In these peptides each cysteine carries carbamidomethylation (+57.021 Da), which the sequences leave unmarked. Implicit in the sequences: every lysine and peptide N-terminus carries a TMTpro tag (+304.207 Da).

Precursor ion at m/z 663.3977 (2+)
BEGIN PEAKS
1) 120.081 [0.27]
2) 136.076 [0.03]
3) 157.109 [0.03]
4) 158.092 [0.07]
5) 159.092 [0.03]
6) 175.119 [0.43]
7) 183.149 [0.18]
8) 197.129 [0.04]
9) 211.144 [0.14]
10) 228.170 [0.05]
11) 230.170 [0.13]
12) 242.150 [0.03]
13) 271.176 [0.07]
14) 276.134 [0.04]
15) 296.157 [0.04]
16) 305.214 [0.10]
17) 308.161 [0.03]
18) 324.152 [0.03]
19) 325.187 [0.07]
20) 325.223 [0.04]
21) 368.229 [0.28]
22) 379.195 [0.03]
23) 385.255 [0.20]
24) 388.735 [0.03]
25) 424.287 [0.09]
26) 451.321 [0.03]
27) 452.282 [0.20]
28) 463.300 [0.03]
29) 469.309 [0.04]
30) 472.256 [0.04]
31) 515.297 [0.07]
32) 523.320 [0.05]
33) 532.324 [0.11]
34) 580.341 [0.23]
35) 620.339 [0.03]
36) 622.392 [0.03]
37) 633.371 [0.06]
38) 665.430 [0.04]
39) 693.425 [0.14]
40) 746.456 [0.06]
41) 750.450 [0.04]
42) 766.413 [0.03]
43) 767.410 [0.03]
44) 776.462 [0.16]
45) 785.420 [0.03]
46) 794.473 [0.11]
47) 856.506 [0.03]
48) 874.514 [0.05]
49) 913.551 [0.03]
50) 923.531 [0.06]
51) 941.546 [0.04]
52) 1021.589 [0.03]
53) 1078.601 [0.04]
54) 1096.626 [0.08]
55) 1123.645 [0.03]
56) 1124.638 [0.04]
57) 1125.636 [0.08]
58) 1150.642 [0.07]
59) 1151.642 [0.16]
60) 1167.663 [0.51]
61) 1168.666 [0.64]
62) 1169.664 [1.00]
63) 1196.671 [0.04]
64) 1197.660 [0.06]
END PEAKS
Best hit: FQLTFPLR
Conf.: confident
Other possibilities: none in contention
PTMs: only the fixed ones
Molecular formula: C58[13C]7H101N13[15N]2O14
Calculated monoisotopic mass: 1324.7828 Da
Protein: Neuronal pentraxin-1 (Nptx1, P47971)
Residues: 228-235
Observed mass: 1324.781 Da
Residues the ladder does not order: P6-L7
Matched peaks:
175.12 y1
368.23 y3-17
120.08 imm(F)
580.34 b2
452.28 b1
385.26 y3
776.46 b4-18
693.43 b3
532.32 y4
794.47 b4
305.21 cleaved tag
424.29 a1
515.30 y4-17
158.09 y1-17
271.18 y2-17
746.46 y6
923.53 b5-18
633.37 y5
874.51 y7
665.43 a3
941.55 b5
913.55 a5
856.51 y7-18
157.11 y1-18

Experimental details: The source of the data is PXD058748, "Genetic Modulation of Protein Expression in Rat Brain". The biological source of the sample is Rattus norvegicus. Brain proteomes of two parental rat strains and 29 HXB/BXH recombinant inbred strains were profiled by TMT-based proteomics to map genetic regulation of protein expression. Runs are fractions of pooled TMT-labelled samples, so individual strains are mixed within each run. Sample details: material: whole brain. Enzyme used for proteolysis: trypsin. MS/MS on Orbitrap Fusion, fragmentation by HCD.